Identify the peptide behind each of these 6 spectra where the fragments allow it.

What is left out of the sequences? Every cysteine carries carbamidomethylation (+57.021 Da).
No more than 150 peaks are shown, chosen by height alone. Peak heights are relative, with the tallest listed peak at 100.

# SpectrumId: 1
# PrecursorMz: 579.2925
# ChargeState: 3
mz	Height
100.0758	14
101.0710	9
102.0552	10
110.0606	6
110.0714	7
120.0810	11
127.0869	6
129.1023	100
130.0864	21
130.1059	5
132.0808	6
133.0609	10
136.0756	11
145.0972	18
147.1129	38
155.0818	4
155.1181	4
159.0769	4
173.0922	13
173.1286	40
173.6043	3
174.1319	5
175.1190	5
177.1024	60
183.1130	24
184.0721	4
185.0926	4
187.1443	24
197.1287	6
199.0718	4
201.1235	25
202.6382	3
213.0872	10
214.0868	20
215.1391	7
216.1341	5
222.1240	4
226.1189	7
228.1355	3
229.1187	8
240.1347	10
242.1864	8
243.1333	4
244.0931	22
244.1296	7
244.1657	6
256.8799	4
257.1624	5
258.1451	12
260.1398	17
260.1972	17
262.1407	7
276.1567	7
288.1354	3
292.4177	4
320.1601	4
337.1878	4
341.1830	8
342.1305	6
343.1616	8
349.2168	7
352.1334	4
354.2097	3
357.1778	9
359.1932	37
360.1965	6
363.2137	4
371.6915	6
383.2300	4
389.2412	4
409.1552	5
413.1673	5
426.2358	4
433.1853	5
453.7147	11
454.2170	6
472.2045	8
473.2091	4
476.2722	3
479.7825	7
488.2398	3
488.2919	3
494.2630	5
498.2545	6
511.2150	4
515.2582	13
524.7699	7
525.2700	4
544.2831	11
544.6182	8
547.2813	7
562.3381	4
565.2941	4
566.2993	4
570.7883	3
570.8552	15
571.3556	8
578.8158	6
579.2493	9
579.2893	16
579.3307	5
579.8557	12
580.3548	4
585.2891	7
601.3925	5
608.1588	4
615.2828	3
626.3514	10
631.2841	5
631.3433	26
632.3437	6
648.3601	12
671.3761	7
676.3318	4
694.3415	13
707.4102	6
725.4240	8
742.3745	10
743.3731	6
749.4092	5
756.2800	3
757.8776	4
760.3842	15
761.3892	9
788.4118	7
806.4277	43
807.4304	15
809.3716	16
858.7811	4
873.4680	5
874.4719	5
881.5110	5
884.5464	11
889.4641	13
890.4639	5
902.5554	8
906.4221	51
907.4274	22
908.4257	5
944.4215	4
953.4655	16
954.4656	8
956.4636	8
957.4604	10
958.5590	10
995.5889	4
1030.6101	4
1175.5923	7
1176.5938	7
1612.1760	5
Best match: unidentified

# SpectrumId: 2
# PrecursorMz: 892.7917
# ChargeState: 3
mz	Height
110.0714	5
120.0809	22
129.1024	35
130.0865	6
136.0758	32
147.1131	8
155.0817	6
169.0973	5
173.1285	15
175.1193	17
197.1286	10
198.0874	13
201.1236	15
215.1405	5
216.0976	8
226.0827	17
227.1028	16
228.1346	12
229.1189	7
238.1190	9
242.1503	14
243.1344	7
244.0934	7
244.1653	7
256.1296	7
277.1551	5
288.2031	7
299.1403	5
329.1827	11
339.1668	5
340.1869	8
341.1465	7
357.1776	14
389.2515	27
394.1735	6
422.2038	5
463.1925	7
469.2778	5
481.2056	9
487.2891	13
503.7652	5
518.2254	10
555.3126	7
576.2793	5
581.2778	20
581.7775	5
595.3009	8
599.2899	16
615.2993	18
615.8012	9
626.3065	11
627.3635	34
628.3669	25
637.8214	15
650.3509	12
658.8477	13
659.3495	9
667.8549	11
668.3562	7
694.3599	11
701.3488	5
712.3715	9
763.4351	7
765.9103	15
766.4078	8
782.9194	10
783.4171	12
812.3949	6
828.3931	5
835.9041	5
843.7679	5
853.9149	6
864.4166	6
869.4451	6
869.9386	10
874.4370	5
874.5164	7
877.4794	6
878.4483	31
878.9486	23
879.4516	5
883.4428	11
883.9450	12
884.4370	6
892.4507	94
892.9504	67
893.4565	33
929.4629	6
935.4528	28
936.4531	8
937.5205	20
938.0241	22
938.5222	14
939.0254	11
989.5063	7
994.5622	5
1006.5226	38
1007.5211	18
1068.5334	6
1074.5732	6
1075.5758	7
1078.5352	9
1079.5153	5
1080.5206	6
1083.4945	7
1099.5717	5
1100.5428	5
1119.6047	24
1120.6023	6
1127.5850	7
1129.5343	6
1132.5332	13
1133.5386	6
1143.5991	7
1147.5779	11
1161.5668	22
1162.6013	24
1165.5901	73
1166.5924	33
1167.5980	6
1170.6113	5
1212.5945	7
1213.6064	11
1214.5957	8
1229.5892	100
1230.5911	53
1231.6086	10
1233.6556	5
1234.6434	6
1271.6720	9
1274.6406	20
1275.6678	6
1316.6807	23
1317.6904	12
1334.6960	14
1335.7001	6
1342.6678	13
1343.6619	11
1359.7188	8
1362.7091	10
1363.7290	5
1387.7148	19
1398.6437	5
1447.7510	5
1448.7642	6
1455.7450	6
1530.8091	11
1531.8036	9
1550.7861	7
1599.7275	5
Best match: KSGTIYLNEINTIPGFTDISM[Oxidation]FAK
Probability correct: 0.99
Fragment matches: 120.0809 (Imm-F), 129.1024 (y1-H2O), 130.0865 (y1-NH3), 136.0758 (Imm-Y), 147.1131 (y1), 201.1236 (y2-NH3), 256.1296 (b3-NH3), 329.1827 (int. INT), 357.1776 (b4-NH3), 463.1925 (int. DISM[Oxidation]), 469.2778 (b5-H2O), 487.2891 (b5), 503.7652 (b9^2), 518.2254 (int. PGFTD), 581.2778 (y5-H2O), 599.2899 (y5), 615.2993 (y11^2), 615.8012 (y11^2 M+1), 650.3509 (b6), 658.8477 (b12-H2O^2), 659.3495 (b12-H2O^2 M+1), 667.8549 (b12^2), 668.3562 (b12^2 M+1), 694.3599 (y6-H2O), 712.3715 (y6), 763.4351 (b7), 877.4794 (b8), 1006.5226 (b9), 1007.5211 (b9 M+1), 1068.5334 (y10-CH4SO), 1119.6047 (b10), 1120.6023 (b10 M+1), 1132.5332 (y10), 1133.5386 (y10 M+1), 1147.5779 (b21-H2O^2), 1165.5901 (y11-CH4SO), 1166.5924 (y11-CH4SO M+1), 1167.5980 (y11-CH4SO M+2), 1229.5892 (y11), 1230.5911 (y11 M+1), 1231.6086 (y11 M+2), 1233.6556 (b11), 1234.6434 (b11 M+1), 1274.6406 (y23^2), 1316.6807 (b12-H2O), 1317.6904 (b12-H2O M+1), 1334.6960 (b12), 1335.7001 (b12 M+1), 1342.6678 (y12), 1343.6619 (y12 M+1)

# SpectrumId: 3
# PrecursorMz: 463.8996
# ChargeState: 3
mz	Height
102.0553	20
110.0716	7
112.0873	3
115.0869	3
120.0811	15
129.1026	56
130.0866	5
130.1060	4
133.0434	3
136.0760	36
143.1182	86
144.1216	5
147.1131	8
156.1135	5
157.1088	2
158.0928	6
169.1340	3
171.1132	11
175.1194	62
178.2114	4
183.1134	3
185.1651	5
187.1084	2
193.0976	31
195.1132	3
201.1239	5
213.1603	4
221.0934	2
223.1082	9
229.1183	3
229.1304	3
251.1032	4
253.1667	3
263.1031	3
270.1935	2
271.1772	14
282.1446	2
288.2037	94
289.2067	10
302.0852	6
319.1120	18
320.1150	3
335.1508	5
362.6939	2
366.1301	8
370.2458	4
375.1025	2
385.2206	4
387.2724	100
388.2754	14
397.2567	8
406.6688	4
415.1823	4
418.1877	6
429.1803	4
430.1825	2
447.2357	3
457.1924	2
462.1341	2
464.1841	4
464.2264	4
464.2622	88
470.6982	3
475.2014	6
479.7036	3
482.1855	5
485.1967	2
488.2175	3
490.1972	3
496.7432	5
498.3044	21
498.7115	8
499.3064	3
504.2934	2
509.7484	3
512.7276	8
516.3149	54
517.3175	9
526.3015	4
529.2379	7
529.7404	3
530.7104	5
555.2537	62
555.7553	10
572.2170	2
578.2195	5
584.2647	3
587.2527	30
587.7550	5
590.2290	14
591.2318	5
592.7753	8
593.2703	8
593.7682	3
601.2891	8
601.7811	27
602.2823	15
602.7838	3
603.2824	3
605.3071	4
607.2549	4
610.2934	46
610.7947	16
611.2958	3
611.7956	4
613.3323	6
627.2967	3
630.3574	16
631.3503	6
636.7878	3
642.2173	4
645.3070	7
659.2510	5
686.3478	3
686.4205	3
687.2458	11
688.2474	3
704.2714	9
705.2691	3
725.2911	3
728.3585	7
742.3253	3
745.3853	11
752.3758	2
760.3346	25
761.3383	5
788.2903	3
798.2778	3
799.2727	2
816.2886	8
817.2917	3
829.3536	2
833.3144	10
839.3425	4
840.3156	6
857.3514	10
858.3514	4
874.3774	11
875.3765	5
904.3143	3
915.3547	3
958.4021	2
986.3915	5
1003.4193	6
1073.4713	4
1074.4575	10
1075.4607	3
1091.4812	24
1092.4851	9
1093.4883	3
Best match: unknown

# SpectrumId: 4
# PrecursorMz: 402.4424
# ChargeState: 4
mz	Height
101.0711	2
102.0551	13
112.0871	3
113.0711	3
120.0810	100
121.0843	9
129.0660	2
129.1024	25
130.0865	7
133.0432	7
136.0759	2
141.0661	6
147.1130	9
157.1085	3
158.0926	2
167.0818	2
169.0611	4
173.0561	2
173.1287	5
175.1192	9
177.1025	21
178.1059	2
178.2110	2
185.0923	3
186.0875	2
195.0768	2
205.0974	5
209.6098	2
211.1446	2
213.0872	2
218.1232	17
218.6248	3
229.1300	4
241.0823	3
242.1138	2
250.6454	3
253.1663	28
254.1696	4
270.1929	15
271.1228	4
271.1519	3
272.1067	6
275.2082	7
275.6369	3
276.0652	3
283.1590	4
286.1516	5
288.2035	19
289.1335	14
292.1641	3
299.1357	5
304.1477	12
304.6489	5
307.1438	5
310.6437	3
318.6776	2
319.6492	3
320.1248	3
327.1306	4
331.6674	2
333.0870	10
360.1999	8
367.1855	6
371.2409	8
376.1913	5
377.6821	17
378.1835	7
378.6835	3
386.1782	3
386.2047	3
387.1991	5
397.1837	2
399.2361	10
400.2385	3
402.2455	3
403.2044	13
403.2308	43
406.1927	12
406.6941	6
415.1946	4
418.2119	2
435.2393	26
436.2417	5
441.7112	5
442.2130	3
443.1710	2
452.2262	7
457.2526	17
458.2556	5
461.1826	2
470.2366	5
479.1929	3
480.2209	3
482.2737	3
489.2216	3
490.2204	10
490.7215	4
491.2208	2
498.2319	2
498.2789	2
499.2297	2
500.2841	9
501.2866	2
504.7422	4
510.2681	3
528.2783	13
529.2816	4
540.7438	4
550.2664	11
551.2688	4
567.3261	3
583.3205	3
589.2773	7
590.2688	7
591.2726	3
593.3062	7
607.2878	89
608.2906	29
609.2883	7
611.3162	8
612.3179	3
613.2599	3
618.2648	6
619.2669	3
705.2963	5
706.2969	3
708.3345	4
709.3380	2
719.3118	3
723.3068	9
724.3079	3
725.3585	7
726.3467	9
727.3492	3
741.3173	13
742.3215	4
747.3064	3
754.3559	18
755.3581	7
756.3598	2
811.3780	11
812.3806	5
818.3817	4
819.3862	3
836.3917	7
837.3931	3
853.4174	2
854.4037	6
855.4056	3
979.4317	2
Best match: none found

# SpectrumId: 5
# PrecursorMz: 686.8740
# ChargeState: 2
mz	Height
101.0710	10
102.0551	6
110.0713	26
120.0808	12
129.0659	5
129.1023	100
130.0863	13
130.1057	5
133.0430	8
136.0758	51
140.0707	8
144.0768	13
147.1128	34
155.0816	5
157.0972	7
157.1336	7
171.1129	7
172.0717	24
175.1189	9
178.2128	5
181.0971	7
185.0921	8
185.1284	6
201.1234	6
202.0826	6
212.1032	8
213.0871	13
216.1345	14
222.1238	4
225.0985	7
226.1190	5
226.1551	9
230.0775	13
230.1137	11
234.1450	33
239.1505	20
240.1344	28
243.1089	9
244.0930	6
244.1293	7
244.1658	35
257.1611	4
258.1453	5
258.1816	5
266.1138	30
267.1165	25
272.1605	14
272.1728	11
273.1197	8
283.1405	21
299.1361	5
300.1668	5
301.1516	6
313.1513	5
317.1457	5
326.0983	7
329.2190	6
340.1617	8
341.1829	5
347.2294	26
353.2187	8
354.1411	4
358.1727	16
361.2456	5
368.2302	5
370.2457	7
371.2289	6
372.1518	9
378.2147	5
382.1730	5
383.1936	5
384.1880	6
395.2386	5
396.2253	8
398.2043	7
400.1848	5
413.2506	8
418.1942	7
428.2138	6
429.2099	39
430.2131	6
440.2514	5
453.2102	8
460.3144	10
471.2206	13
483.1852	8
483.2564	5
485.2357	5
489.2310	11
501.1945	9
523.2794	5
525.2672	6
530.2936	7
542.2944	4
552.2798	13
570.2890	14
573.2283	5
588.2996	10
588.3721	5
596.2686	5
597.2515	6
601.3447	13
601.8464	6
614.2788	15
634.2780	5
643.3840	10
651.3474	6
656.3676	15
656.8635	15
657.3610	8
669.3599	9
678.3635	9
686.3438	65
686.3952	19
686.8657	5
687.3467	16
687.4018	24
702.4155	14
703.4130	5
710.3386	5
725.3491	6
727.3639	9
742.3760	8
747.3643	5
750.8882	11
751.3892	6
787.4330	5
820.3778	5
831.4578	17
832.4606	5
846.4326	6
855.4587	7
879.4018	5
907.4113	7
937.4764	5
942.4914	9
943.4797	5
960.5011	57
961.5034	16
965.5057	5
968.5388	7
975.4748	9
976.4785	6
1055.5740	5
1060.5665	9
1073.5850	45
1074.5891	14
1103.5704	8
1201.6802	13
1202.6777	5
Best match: [Acetyl]-Q[Deamidated]KIEENQILSK
Probability correct: 0.90
Fragment matches: 101.0710 (Imm-Q), 102.0551 (Imm-E), 129.1023 (y1-H2O), 130.0863 (y1-NH3), 130.1057 (y1-H2O M+1), 147.1128 (y1), 216.1345 (y2-H2O), 234.1450 (y2), 272.1605 (a2), 329.2190 (y3-H2O), 347.2294 (y3), 353.2187 (int. KIE-H2O), 354.1411 (int. ENQ-H2O), 371.2289 (int. KIE), 372.1518 (int. ENQ), 460.3144 (y4), 485.2357 (int. ENQI), 501.1945 (int. EENQ), 588.3721 (y5), 601.3447 (y10^2), 601.8464 (y10^2 M+1), 678.3635 (prec-NH3^2), 686.8657 (prec^2), 702.4155 (y6), 703.4130 (y6 M+1), 831.4578 (y7), 832.4606 (y7 M+1), 942.4914 (y8-H2O), 943.4797 (y8-NH3), 960.5011 (y8), 961.5034 (y8 M+1), 1055.5740 (y9-H2O), 1073.5850 (y9), 1074.5891 (y9 M+1), 1201.6802 (y10), 1202.6777 (y10 M+1)

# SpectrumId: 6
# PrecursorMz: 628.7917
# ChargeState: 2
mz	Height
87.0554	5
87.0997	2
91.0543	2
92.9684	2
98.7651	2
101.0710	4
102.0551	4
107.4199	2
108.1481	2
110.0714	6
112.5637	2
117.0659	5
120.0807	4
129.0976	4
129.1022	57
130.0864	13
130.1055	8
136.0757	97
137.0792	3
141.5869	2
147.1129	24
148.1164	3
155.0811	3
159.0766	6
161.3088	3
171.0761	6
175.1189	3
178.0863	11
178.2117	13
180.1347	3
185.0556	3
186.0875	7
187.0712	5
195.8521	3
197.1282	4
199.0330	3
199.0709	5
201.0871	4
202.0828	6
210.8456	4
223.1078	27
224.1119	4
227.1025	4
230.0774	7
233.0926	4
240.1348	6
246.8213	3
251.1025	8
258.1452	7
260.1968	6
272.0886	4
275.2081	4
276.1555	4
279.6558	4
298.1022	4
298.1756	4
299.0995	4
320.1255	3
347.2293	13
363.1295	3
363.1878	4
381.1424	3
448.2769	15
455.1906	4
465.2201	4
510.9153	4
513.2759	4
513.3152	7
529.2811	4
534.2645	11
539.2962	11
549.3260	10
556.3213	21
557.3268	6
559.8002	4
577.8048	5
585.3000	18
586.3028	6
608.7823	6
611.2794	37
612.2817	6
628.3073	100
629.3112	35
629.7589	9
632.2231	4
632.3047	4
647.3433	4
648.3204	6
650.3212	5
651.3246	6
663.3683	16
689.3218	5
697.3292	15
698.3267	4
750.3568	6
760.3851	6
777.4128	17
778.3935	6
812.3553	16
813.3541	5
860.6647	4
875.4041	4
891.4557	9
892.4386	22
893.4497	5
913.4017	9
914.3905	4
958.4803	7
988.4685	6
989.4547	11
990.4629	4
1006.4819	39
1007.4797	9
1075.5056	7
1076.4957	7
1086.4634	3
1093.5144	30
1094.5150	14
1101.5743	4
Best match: YSNN[Deamidated]NNTTSLK
Probability correct: 0.75
Not ruled out: YSNNN[Deamidated]NTTSLK (0.10); YSN[Deamidated]NNNTTSLK (0.10)
Same sequence; the site is what is uncertain.
Fragment matches, assuming the first: 87.0554 (Imm-N), 129.1022 (y1-H2O), 130.0864 (y1-NH3), 130.1055 (y1-H2O M+1), 136.0757 (Imm-Y), 137.0792 (Imm-Y M+1), 147.1129 (y1), 148.1164 (y1 M+1), 202.0828 (int. SN), 223.1078 (a2), 224.1119 (a2 M+1), 230.0774 (int. NN[Deamidated]), 233.0926 (b2-H2O), 251.1025 (b2), 260.1968 (y2), 347.2293 (y3), 448.2769 (y4), 549.3260 (y5), 663.3683 (y6), 760.3851 (y7-NH3), 777.4128 (y7), 875.4041 (y8-NH3), 892.4386 (y8), 893.4497 (y8 M+1), 988.4685 (y9-H2O), 989.4547 (y9-NH3), 990.4629 (y9-NH3 M+1), 1006.4819 (y9), 1007.4797 (y9 M+1), 1075.5056 (y10-H2O), 1076.4957 (y10-NH3), 1093.5144 (y10), 1094.5150 (y10 M+1)

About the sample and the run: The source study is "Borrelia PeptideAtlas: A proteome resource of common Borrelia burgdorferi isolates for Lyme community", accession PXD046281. Biological source: Borreliella burgdorferi.